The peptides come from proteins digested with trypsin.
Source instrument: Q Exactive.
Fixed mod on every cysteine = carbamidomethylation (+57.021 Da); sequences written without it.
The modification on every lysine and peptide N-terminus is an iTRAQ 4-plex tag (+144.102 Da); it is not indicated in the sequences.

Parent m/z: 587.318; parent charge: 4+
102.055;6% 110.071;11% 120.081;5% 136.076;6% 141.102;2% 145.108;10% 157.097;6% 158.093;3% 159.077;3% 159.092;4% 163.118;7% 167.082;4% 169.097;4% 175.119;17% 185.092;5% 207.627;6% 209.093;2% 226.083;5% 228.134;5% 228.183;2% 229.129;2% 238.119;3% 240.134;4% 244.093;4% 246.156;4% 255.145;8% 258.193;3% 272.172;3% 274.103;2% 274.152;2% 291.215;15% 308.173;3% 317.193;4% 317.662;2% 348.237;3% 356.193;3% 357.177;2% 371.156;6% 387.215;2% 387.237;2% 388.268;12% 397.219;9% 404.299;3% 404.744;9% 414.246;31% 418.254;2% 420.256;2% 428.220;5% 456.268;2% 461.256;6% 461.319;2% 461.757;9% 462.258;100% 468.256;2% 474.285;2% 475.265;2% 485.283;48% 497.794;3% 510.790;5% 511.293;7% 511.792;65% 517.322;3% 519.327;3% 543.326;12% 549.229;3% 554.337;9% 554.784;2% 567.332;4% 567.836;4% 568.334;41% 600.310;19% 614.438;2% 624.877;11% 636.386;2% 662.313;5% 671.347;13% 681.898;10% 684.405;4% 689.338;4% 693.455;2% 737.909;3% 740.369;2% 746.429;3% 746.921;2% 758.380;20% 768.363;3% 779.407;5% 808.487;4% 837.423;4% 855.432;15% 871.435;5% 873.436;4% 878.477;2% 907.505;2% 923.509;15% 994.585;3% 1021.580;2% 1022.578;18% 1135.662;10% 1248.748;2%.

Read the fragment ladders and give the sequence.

The precursor at m/z 587.318, charge 4+, has a neutral mass of 2345.243 Da.

Start at 19.018 (water plus a proton) and follow the y series from the C-terminus:
y1 175.119: +156.101 = R
y2 246.156: +71.037 = A
y3 317.193: +71.037 = A
y4 414.246: +97.053 = P
y5 485.283: +71.037 = A
y6 600.310: +115.027 = D
y7 671.347: +71.037 = A
y8 758.380: +87.033 = S
y9 855.432: +97.052 = P
The whole peptide (MH+) lies 1490.82 above the last y ion, matching a gap that this step does not resolve

b-ion series, N-terminus onward, starting at 1.007 (a proton):
b1 308.173: +307.166 = Y with the terminal +144.10
b3 693.455: +385.282 = perhaps K(+144.10) + L/I (order unknown)
b4 808.487: +115.032 = D
b5 923.509: +115.022 = D
b6 1022.578: +99.069 = V
b7 1135.662: +113.084 = L/I
b8 1248.748: +113.086 = L/I

Between the cleavages of b 1248.748 and y 855.432, by the precursor mass: 243.08 = perhaps D + Q, or E + N (order unknown)

Combined: Y<gap 385.282>DDVLL<gap 243.08>PSADAPAAR. These steps give only the mass of each gap. L stands for leucine or isoleucine, which have the same mass.

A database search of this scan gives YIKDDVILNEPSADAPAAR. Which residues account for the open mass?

The gap of 385.282 is IK[+144.1021], calculated 385.281.
The gap of 243.08 is NE, calculated 243.086.
The peptide's calculated mass is 2345.247 Da.

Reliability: very high
Fragment ions:
m/z 102.055: Imm-E
m/z 136.076: Imm-Y
m/z 141.102: int AP-CO
m/z 145.108: intact tag
m/z 157.097: int PS-CO
m/z 158.093: y1-NH3
m/z 159.077: int SA
m/z 167.082: int PS-H2O
m/z 169.097: int AP
m/z 175.119: y1
m/z 185.092: int PS
m/z 207.627: y4^2+
m/z 226.083: int NE-H2O
m/z 228.134: int LN
m/z 229.129: y2-NH3
m/z 240.134: int APA
m/z 244.093: int NE
m/z 246.156: y2
m/z 274.103: int SAD
m/z 308.173: b1
m/z 317.193: y3
m/z 357.177: int LNE
m/z 371.156: int PSAD
m/z 397.219: y4-NH3
m/z 404.744: b4^2+
m/z 414.246: y4
m/z 428.220: y9^2+
m/z 462.258: b5^2+
m/z 468.256: y5-NH3
m/z 485.283: y5
m/z 511.792: b6^2+
m/z 568.334: b7^2+
m/z 600.310: y6
m/z 624.877: b8^2+
m/z 671.347: y7
m/z 681.898: b9^2+
m/z 693.455: b3
m/z 737.909: b10-NH3^2+
m/z 740.369: y8-H2O
m/z 758.380: y8
m/z 808.487: b4
m/z 837.423: y9-H2O
m/z 855.432: y9
m/z 923.509: b5
m/z 994.585: a6
m/z 1022.578: b6
m/z 1135.662: b7
m/z 1248.748: b8